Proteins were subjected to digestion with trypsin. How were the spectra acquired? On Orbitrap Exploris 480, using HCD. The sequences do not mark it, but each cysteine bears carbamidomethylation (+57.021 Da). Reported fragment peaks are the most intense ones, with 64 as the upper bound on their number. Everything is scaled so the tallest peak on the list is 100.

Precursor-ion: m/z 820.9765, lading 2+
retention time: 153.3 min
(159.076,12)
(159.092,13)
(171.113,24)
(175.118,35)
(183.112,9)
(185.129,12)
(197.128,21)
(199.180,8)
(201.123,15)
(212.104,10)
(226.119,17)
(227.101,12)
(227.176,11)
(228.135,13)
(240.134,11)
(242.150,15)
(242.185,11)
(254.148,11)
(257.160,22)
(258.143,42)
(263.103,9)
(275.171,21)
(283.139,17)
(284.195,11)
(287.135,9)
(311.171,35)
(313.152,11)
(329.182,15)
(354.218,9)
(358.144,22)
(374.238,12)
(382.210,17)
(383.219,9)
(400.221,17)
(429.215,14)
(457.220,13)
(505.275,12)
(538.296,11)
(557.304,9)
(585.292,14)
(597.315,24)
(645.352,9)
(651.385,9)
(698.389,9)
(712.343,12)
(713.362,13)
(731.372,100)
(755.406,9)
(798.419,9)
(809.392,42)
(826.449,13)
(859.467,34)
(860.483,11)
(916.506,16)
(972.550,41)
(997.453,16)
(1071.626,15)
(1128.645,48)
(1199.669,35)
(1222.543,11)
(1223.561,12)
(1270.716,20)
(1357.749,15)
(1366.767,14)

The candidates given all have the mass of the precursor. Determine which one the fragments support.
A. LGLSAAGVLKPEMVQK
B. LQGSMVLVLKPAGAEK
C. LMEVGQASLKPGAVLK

Candidate A. Compare the matched b and y ions: 14 for A, 1 for B and 0 for C.

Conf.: 99%
Fragment ions: SA internal (159.076); b2 (171.113); LS-18 internal (183.112); LS internal (201.123); PE internal (227.101); VQ internal (228.135); LK internal (242.185); y2-18 (257.160); y2-17 (258.143); y2 (275.171); b3 (284.195); SAAG internal (287.135); GLSA internal (329.182); PEM internal (358.144); y3 (374.238); y4 (505.275); b8-18 (651.385); y6-18 (713.362); y6 (731.372); y7 (859.467); y8 (972.550); y9 (1071.626); y10 (1128.645); y11 (1199.669); y12 (1270.716); y13 (1357.749); b14 (1366.767)